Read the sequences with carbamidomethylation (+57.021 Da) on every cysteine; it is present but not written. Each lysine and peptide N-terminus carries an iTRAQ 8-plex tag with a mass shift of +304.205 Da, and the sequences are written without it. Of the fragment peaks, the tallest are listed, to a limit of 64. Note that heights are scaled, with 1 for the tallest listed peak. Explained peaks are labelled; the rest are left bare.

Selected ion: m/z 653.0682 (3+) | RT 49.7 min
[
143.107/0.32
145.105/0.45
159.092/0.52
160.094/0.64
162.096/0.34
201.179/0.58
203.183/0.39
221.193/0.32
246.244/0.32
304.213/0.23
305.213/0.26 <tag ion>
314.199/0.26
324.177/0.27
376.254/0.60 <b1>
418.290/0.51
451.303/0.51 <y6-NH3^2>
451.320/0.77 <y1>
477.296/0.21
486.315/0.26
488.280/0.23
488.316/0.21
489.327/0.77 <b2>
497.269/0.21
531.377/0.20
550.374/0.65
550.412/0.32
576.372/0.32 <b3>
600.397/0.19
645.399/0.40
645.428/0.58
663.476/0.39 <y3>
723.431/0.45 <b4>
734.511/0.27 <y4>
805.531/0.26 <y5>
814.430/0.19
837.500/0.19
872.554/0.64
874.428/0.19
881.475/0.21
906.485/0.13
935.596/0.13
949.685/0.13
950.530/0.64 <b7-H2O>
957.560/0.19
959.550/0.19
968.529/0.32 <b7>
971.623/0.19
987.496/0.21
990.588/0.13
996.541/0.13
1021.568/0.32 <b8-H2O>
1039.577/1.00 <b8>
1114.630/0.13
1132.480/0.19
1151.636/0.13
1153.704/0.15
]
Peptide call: ALSFTGSALAALVK (99%)
Chemical formula: C76[13C]14H153N21[15N]2O24
Theoretical neutral mass: 1956.1869 Da
Cleavages seen: 10 of 13
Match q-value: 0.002
Order taken from the database: T5-S7, L12-V13

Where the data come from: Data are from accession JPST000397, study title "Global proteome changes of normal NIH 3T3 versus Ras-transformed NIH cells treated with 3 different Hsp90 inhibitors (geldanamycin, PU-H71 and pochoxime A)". Material from Mus musculus was analysed. Conditions of this sample: material: cultured fibroblast cells; time: 24 h treatment; medium: DMEM with 10% fetal bovine serum; mixed in run: normal NIH-3T3 and Ras-transformed NIH-3T3 cells treated with vehicle (DMSO), geldanamycin, PU-H71 or pochoxime A. The digesting enzyme was trypsin. Instrument = TripleTOF 5600.